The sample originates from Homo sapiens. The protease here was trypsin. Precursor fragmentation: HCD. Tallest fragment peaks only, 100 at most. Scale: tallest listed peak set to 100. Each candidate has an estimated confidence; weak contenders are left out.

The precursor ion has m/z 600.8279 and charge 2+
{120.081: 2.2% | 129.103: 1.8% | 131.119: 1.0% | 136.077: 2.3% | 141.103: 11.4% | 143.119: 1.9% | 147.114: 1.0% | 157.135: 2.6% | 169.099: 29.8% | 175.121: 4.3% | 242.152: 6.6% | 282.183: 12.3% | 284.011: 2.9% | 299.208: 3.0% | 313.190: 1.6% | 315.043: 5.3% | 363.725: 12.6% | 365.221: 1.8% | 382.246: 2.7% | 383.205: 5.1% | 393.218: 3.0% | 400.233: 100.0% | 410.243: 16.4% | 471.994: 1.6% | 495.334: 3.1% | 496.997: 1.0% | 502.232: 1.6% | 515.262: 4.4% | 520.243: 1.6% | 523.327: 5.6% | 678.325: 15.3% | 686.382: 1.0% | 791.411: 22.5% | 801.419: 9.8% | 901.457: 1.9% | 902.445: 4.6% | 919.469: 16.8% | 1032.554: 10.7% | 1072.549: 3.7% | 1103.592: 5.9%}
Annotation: y4+ at 400.233; b2+ at 169.099; y7+ at 791.411; y8+ at 919.469; b4+ at 410.243; y6+ at 678.325; b3+ at 282.183; a2+ at 141.103; y9+ at 1032.554; b7+ at 801.419; int. LQ at 242.152; y10+ at 1103.592; b5+ at 523.327; y4-NH3+ at 383.205; y8-NH3+ at 902.445; y5+ at 515.262; y1+ at 175.121; a5+ at 495.334; b4-NH3+ at 393.218; a4+ at 382.246; imm. Y at 136.077; y8-H2O+ at 901.457; int. ALQ at 313.190; int. QLYD at 520.243
Best candidate: PALQLYDPGAR [secure, 99%]
Mods: none
Molecular formula: C54H85N15O16
Mass error: +9.5 ppm
Bonds covered: 8 of 10
Source protein: Regulator of nonsense transcripts 3A (UPF3A, Q9H1J1)
Residues: 437-447
Taxon: Homo sapiens
Measured neutral mass: 1199.641 Da
Order not fixed by the main ion series: P8-A10